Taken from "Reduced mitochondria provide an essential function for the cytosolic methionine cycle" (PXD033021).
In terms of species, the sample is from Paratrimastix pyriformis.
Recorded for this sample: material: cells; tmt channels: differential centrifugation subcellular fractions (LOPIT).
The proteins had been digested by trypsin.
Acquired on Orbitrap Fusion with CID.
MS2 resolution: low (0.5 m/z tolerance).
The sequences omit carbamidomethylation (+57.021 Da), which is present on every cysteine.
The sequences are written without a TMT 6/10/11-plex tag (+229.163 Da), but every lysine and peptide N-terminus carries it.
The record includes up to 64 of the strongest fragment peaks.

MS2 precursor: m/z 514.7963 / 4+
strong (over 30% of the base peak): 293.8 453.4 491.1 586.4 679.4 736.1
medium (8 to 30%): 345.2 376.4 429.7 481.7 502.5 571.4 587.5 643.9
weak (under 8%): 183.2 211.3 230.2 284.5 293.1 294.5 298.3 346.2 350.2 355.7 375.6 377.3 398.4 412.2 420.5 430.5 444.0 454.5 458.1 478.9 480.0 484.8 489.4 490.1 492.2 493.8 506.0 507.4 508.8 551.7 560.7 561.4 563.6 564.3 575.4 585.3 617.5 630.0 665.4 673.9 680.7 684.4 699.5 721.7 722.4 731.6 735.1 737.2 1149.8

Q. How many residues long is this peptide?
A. Its length is 13 residues.

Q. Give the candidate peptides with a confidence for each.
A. DLHDIYYHALPIK, 99%

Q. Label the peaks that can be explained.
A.
y3 2+ 293.8
b3 2+ 298.3
b1 345.2
y4 2+ 350.2
b4 2+ 355.7
y1 376.4
y1 iso1 377.3
b8 3+ 429.7
b9 3+ 453.4
y2 489.4
b10 3+ 491.1
b6 2+ 493.8
y12 3+ 571.4
y3 586.4
y3 iso1 587.5
y8 2+ 617.5
b8 2+ 643.9
y9 2+ 673.9
b9 2+ 679.4
y4 699.5
y10 2+ 731.6
b10 2+ 736.1

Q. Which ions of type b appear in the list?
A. b1, b3, b4, b6, b8, b9 and b10.